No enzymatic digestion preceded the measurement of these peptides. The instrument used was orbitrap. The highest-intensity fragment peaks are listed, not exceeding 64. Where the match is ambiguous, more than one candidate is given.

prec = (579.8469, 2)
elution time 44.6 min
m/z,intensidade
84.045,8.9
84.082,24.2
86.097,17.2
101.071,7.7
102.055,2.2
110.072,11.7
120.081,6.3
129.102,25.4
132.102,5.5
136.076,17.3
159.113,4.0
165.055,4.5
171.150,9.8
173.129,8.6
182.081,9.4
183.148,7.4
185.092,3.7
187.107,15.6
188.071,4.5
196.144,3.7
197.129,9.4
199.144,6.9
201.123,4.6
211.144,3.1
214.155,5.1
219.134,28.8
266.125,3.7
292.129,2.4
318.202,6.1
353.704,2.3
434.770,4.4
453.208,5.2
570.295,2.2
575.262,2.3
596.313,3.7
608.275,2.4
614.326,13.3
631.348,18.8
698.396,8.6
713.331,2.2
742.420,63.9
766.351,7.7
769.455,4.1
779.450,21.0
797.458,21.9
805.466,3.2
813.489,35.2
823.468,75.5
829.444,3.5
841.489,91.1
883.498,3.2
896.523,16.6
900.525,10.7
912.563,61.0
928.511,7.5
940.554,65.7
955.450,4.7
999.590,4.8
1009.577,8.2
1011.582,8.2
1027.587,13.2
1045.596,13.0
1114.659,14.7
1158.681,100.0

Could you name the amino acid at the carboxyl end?
The residue is leucine or isoleucine (L/I).

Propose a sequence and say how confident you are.
TPRGTTKVVSI (prob. 99%)

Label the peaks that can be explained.
| m/z | ion |
|---|---|
| 1158.681 | parent |
| 841.489 | b8 |
| 940.554 | b9 |
| 742.420 | b7 |
| 912.563 | a9 |
| 813.489 | a8 |
| 219.134 | y2 |
| 84.082 | imm. K-NH3 |
| 86.097 | imm. L/I |
| 187.107 | internal-VS |
| 614.326 | b6 |
| 1027.587 | b10 |
| 171.150 | internal-VV-CO |
| 1009.577 | b10-H2O |
| 199.144 | internal-VV |
| 318.202 | y3 |
| 132.102 | y1 |
| 999.590 | a10 |
| 201.123 | y2-H2O |
| 159.113 | internal-VS-CO |
| 596.313 | b6-H2O |

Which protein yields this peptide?
Zinc finger MYM-type protein 3 (ZMYM3, Q14202), residues 1245 to 1255.

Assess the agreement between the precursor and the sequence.
Referenced to the computed m/z of 579.8457, the error is +2.1 ppm.

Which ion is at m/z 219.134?
That peak, m/z 219.134, is y2: the last 2 residues (SI), charge 1+.